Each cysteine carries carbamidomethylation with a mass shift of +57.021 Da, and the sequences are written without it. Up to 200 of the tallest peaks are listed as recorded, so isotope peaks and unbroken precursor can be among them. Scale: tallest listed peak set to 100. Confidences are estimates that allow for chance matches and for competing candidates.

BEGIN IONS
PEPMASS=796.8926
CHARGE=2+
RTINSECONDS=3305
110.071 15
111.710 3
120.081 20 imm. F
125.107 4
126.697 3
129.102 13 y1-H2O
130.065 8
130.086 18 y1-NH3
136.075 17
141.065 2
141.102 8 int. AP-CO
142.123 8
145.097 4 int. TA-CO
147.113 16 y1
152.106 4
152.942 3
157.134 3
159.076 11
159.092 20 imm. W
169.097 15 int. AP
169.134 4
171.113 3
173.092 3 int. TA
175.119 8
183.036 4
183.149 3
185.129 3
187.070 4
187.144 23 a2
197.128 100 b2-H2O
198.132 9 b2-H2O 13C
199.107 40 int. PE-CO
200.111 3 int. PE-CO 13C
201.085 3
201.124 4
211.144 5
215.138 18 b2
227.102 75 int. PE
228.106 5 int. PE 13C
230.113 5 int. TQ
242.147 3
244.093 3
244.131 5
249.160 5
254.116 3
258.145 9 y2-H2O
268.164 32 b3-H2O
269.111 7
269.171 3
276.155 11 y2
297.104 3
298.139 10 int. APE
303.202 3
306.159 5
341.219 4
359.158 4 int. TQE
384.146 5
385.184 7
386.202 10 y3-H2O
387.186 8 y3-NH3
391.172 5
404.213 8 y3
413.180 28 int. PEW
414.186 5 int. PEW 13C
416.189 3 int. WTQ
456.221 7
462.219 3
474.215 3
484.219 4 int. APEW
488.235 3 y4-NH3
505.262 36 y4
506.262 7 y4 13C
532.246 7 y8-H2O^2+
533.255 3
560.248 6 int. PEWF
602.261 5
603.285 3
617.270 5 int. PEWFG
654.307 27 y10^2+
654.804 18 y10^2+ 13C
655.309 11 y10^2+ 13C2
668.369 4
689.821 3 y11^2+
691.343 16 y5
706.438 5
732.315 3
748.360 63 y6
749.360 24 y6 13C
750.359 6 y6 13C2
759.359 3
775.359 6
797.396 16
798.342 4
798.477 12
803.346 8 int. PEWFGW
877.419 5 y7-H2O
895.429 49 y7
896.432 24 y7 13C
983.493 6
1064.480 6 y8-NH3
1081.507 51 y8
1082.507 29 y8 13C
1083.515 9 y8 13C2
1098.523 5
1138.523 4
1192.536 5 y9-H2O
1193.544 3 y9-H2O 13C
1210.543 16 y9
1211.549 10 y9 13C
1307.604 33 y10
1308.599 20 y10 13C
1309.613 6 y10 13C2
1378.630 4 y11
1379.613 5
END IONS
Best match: LTAPEWFGWTQEK
Conf.: almost certain
Modified residues: none
Monoisotopic mass: 1591.7671 Da
Precursor error: +2.2 ppm
Matched intensity: 79%
Backbone bonds with an ion: 11 of 12

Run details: The sample was digested using trypsin. Acquisition: HCD on Q Exactive.